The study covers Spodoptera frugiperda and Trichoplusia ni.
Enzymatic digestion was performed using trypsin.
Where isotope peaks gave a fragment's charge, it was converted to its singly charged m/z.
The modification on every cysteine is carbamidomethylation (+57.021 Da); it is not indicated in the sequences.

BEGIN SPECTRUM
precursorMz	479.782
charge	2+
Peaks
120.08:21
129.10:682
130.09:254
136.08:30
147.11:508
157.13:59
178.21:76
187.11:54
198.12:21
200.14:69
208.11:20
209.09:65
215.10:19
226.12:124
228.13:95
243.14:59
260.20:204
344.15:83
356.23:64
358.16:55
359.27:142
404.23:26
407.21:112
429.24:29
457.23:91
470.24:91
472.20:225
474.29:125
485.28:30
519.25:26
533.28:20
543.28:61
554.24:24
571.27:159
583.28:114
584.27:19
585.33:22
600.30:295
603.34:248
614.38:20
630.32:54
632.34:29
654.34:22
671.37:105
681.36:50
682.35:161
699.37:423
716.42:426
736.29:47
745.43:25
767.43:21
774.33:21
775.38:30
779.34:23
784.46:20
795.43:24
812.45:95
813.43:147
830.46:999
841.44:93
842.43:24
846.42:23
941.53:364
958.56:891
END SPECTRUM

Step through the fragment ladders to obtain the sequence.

With m/z 479.782 and charge 2+, the precursor has a neutral mass of 957.549 Da.

Series: y; read from: C-terminus; start: water plus a proton (19.018):
y1 147.11: +128.09 = K
y2 260.20: +113.09 = L/I
y3 359.27: +99.07 = V
y4 474.29: +115.02 = D
y5 603.34: +129.05 = E
y6 716.42: +113.08 = L/I
y7 830.46: +114.04 = N
Step from the last y ion to MH+: 128.10 = K

b ions read from the N-terminal end; the starting point is a proton (1.007):
b2 243.14: +242.13 = a gap that may be E + L/I, or K + N (this step gives no order)
b3 356.23: +113.09 = L/I
b4 485.28: +129.05 = E
b5 600.30: +115.02 = D
b6 699.37: +99.07 = V
b7 812.45: +113.08 = L/I
From the last b ion to the whole peptide (MH+, less water): 128.10 = K

The peptide comes out as KNIEDVIK, calculated mass 957.549 Da. The steps do not tell L from I, so the letters chosen there are not shown by the ladders.

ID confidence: 99%
Peaks accounted for: 129.10 = y1-H2O | 130.09 = y1-NH3 | 147.11 = y1 | 187.11 = int DV-CO | 200.14 = int NI-CO | 215.10 = int DV | 226.12 = b2-NH3 | 228.13 = int NI | 243.14 = b2 | 260.20 = y2 | 344.15 = int EDV | 356.23 = b3 | 358.16 = int IED | 359.27 = y3 | 457.23 = int IEDV | 472.20 = int NIED | 474.29 = y4 | 485.28 = b4 | 585.33 = y5-H2O | 600.30 = b5 | 603.34 = y5 | 671.37 = a6 | 681.36 = b6-H2O | 682.35 = b6-NH3 | 699.37 = b6 | 716.42 = y6 | 784.46 = a7 | 795.43 = b7-NH3 | 812.45 = b7 | 813.43 = y7-NH3 | 830.46 = y7 | 958.56 = parent